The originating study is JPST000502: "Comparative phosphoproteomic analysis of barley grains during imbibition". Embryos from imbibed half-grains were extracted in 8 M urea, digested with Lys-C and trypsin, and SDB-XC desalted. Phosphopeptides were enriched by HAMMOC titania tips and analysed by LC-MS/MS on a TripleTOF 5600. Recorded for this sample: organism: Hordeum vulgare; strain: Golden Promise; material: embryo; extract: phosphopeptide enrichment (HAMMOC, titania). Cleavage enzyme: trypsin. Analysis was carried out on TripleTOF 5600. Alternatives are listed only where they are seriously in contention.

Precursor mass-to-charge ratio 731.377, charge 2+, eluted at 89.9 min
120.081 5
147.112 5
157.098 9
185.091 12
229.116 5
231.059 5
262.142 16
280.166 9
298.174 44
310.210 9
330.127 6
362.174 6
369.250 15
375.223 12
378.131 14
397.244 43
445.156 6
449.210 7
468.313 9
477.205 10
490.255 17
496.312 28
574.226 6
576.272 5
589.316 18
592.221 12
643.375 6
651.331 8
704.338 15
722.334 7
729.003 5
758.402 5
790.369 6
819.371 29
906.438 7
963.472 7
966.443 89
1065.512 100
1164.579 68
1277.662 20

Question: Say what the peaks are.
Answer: 120.081 (Imm-F); 147.112 (y1); 157.098 (a2); 185.091 (b2); 229.116 (internal DI); 231.059 (internal DD); 262.142 (y2); 280.166 (b3-H2O); 298.174 (b3); 310.210 (internal PIV); 330.127 (internal DDV); 369.250 (a4); 375.223 (y3); 378.131 (internal FDD); 397.244 (b4); 445.156 (internal DDVD); 490.255 (y4); 496.312 (b5); 589.316 (y5); 643.375 (b6); 704.338 (y6); 758.402 (b7); 819.371 (y7); 966.443 (y8); 1065.512 (y9); 1164.579 (y10); 1277.662 (y11)

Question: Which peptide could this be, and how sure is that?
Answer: SPIVVFDDVDIDK [firm, 99%]